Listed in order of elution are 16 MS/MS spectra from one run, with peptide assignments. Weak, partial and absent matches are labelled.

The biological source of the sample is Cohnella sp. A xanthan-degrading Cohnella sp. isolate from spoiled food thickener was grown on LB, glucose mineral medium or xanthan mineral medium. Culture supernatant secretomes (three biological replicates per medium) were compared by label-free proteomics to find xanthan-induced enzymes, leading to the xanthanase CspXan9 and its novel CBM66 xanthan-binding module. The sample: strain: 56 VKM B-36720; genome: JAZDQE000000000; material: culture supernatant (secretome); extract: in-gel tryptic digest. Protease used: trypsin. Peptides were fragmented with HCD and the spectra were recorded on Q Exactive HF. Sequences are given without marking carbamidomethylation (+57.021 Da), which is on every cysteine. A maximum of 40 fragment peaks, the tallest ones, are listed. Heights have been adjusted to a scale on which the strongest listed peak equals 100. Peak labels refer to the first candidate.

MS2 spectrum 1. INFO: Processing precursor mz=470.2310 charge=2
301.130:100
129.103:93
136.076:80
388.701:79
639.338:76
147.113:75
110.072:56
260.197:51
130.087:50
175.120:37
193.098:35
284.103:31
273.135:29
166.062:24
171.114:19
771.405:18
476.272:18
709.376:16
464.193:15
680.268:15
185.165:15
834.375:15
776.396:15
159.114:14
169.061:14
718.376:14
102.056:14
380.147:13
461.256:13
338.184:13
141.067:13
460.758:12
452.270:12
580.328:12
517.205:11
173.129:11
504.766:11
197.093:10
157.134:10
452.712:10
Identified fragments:
* 102.056 = Imm-E
* 110.072 = Imm-H
* 129.103 = y1-H2O
* 130.087 = y1-NH3
* 136.076 = Imm-Y
* 147.113 = y1
* 260.197 = y2
* 273.135 = a2
* 301.130 = b2
* 380.147 = int. YSE
* 388.701 = y6^2+
* 464.193 = b3
* 476.272 = y4
* 517.205 = int. HYSE
* 639.338 = y5
* 680.268 = b5
* 776.396 = y6
Match: YHYSELK
ID confidence: 90%

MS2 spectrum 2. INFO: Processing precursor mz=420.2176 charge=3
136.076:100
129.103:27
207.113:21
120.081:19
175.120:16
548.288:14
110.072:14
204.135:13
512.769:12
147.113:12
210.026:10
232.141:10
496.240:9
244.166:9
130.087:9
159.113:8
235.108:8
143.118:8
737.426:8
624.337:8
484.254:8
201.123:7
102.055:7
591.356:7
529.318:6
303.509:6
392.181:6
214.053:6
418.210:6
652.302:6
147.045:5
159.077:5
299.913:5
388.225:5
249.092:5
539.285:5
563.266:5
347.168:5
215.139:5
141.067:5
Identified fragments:
* 102.055 = Imm-E
* 129.103 = y1-H2O
* 130.087 = y1-NH3
* 136.076 = Imm-Y
* 141.067 = int. GT-H2O
* 147.113 = y1
* 159.077 = int. GT
* 204.135 = y2
* 207.113 = a2
* 235.108 = b2
* 484.254 = y8^2+
* 496.240 = y4
* 512.769 = y9^2+
* 539.285 = y10-H2O^2+
* 548.288 = y10^2+
* 624.337 = y5
* 737.426 = y6
Match: YAGTEIKYEGK
ID confidence: 99%

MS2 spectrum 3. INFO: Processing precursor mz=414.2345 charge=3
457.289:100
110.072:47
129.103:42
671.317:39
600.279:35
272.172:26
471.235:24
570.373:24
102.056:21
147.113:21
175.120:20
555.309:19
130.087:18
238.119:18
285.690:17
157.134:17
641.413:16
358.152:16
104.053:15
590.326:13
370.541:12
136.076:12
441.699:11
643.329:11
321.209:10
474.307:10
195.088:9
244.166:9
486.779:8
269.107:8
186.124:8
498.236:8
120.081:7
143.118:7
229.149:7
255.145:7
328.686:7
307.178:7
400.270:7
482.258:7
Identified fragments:
* 102.056 = Imm-E
* 110.072 = Imm-H
* 136.076 = Imm-Y
* 175.120 = y1
* 186.124 = int. GK
* 195.088 = b2
* 229.149 = y4^2+
* 255.145 = y2-NH3
* 272.172 = y2
* 285.690 = y5^2+
* 321.209 = y6^2+
* 358.152 = b3
* 400.270 = y3
* 457.289 = y4
* 471.235 = b4
* 570.373 = y5
* 600.279 = b5
* 641.413 = y6
* 671.317 = b6
Match: HGYLEALGKPR
ID confidence: 99%

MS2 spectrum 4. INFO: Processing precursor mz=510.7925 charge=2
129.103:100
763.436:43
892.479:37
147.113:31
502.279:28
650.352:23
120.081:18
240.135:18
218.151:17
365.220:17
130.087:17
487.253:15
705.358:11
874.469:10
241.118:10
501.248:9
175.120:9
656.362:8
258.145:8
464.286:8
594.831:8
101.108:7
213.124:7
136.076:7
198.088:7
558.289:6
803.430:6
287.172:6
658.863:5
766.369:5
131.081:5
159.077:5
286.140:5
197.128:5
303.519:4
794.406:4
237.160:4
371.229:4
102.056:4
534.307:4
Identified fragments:
* 101.108 = a1
* 102.056 = Imm-E
* 120.081 = Imm-F
* 129.103 = y1-H2O
* 130.087 = y1-NH3
* 147.113 = y1
* 218.151 = y2
* 240.135 = b2-H2O
* 241.118 = b2-NH3
* 258.145 = b2
* 286.140 = int. GEV
* 365.220 = y3
* 371.229 = b3
* 464.286 = y4
* 502.279 = precursor-NH3^2+
* 650.352 = y6
* 656.362 = b6
* 763.436 = y7
* 803.430 = b7
* 874.469 = b8
* 892.479 = y8
Match: KELGEVFAK
ID confidence: 99%

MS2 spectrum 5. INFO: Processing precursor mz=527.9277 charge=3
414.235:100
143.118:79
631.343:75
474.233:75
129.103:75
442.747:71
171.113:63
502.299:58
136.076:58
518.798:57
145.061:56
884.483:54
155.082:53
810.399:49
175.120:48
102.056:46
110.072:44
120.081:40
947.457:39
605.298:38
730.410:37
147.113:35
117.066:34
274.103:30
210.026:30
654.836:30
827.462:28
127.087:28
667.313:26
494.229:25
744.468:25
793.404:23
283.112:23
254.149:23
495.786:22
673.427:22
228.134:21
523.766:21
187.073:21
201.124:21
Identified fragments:
* 102.056 = Imm-E
* 110.072 = Imm-H
* 117.066 = a2
* 136.076 = Imm-Y
* 145.061 = b2
* 175.120 = y1
* 274.103 = b3
* 474.233 = y7^2+
* 523.766 = y8^2+
* 605.298 = y9^2+
* 654.836 = y10^2+
* 810.399 = y6
* 947.457 = y7
Match: SGEVYVHYEETIR
ID confidence: 99%

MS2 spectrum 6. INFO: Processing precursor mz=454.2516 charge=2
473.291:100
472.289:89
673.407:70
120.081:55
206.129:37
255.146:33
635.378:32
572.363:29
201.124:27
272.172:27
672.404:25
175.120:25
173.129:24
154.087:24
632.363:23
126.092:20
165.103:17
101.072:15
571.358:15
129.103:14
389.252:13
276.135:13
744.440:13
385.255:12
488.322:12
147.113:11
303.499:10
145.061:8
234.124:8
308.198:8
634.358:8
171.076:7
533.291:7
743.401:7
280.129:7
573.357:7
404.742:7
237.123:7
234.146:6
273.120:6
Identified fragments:
* 101.072 = Imm-Q
* 120.081 = Imm-F
* 129.103 = y1-H2O
* 147.113 = y1
* 234.146 = y2
* 276.135 = b2
* 533.291 = y5
* 632.363 = y6
* 743.401 = y7-NH3
Match: FQVADISK
ID confidence: 90%

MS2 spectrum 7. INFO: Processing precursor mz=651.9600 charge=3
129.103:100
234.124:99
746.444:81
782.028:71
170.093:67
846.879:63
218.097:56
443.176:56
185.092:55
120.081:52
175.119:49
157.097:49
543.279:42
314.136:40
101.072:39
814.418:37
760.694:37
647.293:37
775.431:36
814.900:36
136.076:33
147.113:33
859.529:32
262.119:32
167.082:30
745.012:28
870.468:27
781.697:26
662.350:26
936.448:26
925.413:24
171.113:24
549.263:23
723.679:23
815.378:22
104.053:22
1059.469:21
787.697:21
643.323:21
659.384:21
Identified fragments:
* 104.053 = Imm-M
* 120.081 = Imm-F
* 136.076 = Imm-Y
* 175.119 = y1
* 234.124 = a2
* 262.119 = b2
* 647.293 = y11^2+
* 846.879 = y15^2+
* 1059.469 = y9
Match: NFGVNEPHASYLGDM(+15.99)MR
ID confidence: 45%
Also possible: NFGVNEPHASYLGDMM(+15.99)R, probability 45%
The peaks do not settle the modification site.

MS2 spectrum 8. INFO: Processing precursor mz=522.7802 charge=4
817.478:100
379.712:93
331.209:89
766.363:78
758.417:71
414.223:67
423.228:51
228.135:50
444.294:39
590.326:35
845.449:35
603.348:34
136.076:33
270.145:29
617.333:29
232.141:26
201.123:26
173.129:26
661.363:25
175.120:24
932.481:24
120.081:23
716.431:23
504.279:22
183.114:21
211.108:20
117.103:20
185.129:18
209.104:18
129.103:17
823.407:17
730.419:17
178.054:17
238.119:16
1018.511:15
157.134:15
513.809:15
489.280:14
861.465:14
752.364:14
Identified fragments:
* 120.081 = Imm-F
* 136.076 = Imm-Y
* 175.120 = y1
* 232.141 = y2
* 331.209 = y3
* 444.294 = y4
* 766.363 = b13^2+
* 845.449 = y15-NH3^2+
* 1018.511 = b8
Match: YAFETIRHPETGEIIVGR
ID confidence: 90%
Further peaks fit a co-eluting peptide: LSSPATLNSR (2+), giving b2 201.123, y4 489.280, y5 590.326, y6 661.363, y7 758.417, y9 932.481

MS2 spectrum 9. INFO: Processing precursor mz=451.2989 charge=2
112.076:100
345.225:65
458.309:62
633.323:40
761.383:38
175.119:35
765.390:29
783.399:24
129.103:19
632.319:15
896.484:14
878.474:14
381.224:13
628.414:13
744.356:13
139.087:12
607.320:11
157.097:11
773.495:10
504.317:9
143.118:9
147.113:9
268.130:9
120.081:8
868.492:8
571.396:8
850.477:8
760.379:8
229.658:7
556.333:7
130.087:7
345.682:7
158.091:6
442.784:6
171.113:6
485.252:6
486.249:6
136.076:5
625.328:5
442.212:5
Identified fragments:
* 120.081 = Imm-F
* 129.103 = y1-H2O
* 130.087 = y1-NH3
* 147.113 = y1
* 442.784 = precursor-NH3^2+
* 504.317 = y4
* 773.495 = y7
Match: KGIVPFLK
ID confidence: 90%
Further peaks fit a co-eluting peptide: ELRPETGLLGIR (3+), giving y1 175.119, y3 345.225, y4 458.309, y5 571.396, b5 625.328, y6 628.414, b7 783.399, b8 896.484

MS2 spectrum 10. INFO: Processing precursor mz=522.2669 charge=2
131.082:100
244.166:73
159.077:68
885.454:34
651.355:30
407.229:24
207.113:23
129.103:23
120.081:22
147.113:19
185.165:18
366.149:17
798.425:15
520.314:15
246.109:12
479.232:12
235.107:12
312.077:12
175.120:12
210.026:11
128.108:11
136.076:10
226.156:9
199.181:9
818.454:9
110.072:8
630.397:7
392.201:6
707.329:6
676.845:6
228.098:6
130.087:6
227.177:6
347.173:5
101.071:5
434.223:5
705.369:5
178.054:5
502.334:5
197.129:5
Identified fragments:
* 120.081 = Imm-F
* 129.103 = y1-H2O
* 130.087 = y1-NH3
* 131.082 = a2
* 136.076 = Imm-Y
* 147.113 = y1
* 159.077 = b2
* 207.113 = int. SF-CO
* 226.156 = y2-H2O
* 228.098 = b3-H2O
* 235.107 = int. SF
* 244.166 = y2
* 246.109 = b3
* 366.149 = int. SFM
* 392.201 = int. FML
* 407.229 = y3
* 434.223 = y7-H2O^2+
* 479.232 = int. SFML
* 520.314 = y4
* 651.355 = y5
* 798.425 = y6
* 885.454 = y7
Match: SASFMLYPK
ID confidence: 99%

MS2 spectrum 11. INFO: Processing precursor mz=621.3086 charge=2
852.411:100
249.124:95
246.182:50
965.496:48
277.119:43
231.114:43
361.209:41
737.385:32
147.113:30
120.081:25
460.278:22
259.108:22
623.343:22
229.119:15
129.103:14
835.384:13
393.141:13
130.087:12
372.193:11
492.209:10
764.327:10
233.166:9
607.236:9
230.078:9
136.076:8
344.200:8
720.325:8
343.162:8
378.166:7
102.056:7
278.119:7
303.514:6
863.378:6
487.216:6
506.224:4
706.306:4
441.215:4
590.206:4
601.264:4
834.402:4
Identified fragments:
* 102.056 = a1
* 120.081 = Imm-F
* 129.103 = y1-H2O
* 130.087 = y1-NH3
* 136.076 = Imm-Y
* 147.113 = y1
* 229.119 = int. ID
* 230.078 = int. DN
* 246.182 = y2
* 249.124 = a2
* 259.108 = b2-H2O
* 277.119 = b2
* 343.162 = int. IDN
* 361.209 = y3
* 372.193 = b3-H2O
* 378.166 = int. YVD
* 393.141 = int. DNY
* 460.278 = y4
* 487.216 = b4-H2O
* 492.209 = int. DNYV
* 506.224 = int. IDNY
* 601.264 = b5-H2O
* 623.343 = y5
* 737.385 = y6
* 764.327 = b6-H2O
* 834.402 = y7-H2O
* 835.384 = y7-NH3
* 852.411 = y7
* 965.496 = y8
Match: EFIDNYVDVK
ID confidence: 99%

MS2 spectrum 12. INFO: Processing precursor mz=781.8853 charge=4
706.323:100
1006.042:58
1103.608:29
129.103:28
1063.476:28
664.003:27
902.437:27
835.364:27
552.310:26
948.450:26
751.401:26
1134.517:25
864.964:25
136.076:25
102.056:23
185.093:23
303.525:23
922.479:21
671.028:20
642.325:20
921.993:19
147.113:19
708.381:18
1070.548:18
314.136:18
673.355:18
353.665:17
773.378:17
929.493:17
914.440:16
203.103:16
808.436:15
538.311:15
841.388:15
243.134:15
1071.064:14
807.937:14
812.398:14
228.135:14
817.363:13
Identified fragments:
* 102.056 = Imm-E
* 129.103 = y1-H2O
* 136.076 = Imm-Y
* 147.113 = y1
* 353.665 = y5^2+
* 552.310 = b9^2+
* 642.325 = y5-CH4SO
* 706.323 = y5
* 817.363 = y6-H2O
* 835.364 = y6
* 948.450 = y7
* 1063.476 = y8
* 1103.608 = b9
* 1134.517 = y9
Match: KDIVDKYQIPIDSINTM(+15.99)ADLEPWM(+15.99)EK
ID confidence: 90%

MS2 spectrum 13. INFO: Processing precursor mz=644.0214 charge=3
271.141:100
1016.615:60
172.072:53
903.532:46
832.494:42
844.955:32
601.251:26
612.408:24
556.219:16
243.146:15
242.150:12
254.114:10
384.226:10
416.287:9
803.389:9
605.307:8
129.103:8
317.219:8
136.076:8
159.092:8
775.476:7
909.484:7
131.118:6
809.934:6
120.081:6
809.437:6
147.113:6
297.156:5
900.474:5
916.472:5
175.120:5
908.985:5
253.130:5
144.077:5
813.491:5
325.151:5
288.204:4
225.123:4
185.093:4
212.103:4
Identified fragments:
* 175.120 = y1
* 225.123 = b2-NH3
* 242.150 = b2
* 605.307 = y5
* 809.437 = y14^2+
* 809.934 = y14^2+ M+1
* 844.955 = y15^2+
* 900.474 = y16-NH3^2+
* 908.985 = y16^2+
* 909.484 = y16^2+ M+1
Match: IQASEDRIVTLVMTPTR
ID confidence: 90%

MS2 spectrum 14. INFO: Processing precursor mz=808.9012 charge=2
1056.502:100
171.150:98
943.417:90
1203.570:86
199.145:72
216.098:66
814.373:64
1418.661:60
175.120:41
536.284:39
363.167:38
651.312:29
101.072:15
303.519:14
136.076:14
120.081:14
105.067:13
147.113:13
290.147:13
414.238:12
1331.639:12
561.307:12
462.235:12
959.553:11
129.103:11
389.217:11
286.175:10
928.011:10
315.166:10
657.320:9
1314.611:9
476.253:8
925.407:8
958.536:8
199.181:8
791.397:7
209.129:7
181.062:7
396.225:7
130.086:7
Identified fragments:
* 101.072 = Imm-Q
* 120.081 = Imm-F
* 136.076 = Imm-Y
* 171.150 = a2
* 175.120 = y1
* 199.145 = b2
* 216.098 = int. SQ
* 286.175 = b3
* 290.147 = y2
* 315.166 = int. VSQ
* 363.167 = int. SQF
* 389.217 = y3
* 396.225 = b4-H2O
* 414.238 = b4
* 462.235 = int. VSQF
* 476.253 = int. SQFL
* 536.284 = y4
* 561.307 = b5
* 651.312 = y5
* 657.320 = y10-H2O^2+
* 814.373 = y6
* 925.407 = y7-H2O
* 943.417 = y7
* 1056.502 = y8
* 1203.570 = y9
* 1314.611 = y10-NH3
* 1331.639 = y10
* 1418.661 = y11
Match: VVSQFLEYDFVDR
ID confidence: 99%

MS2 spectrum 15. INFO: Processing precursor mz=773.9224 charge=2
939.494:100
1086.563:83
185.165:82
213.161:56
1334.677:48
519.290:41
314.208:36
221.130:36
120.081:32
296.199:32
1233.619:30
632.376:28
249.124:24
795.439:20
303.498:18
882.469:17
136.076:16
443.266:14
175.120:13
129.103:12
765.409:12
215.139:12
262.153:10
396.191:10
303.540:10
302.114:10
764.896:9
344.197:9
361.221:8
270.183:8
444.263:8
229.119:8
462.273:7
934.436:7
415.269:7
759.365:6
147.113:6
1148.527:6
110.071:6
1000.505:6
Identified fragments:
* 120.081 = Imm-F
* 136.076 = Imm-Y
* 175.120 = y1
* 185.165 = a2
* 213.161 = b2
* 215.139 = int. IT
* 221.130 = int. TF-CO
* 249.124 = int. TF
* 262.153 = y2
* 296.199 = b3-H2O
* 314.208 = b3
* 344.197 = y3-NH3
* 361.221 = y3
* 396.191 = int. TFF
* 443.266 = b4-H2O
* 444.263 = y4-H2O
* 462.273 = y4
* 519.290 = y5
* 632.376 = y6
* 765.409 = precursor-NH3^2+
* 795.439 = y7
* 882.469 = y8
* 939.494 = y9
* 1086.563 = y10
* 1334.677 = y12
Match: VITFFGSYIGTVSR
ID confidence: 99%

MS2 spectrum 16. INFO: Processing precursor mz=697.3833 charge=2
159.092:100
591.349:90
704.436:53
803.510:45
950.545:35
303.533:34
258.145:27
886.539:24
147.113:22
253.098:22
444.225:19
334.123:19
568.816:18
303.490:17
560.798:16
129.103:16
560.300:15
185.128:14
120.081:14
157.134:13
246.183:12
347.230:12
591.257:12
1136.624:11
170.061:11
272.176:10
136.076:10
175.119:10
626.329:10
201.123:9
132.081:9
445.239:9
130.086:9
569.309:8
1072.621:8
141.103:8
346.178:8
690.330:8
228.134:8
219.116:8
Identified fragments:
* 120.081 = Imm-F
* 129.103 = y1-H2O
* 130.086 = y1-NH3
* 147.113 = y1
* 159.092 = Imm-W
* 201.123 = int. TV
* 246.183 = y2
* 258.145 = b3
* 334.123 = int. WM(+15.99)
* 346.178 = int. PFT
* 347.230 = y3
* 444.225 = b4
* 560.300 = y9-NH3^2+
* 560.798 = y9-NH3^2+ M+1
* 568.816 = y9^2+
* 591.257 = b5
* 591.349 = y5
* 626.329 = b6-CH4SO
* 690.330 = b6
* 704.436 = y6
* 803.510 = y7
* 886.539 = y8-CH4SO
* 950.545 = y8
* 1072.621 = y9-CH4SO
* 1136.624 = y9
Match: SGLWM(+15.99)VLPFTVK
ID confidence: 99%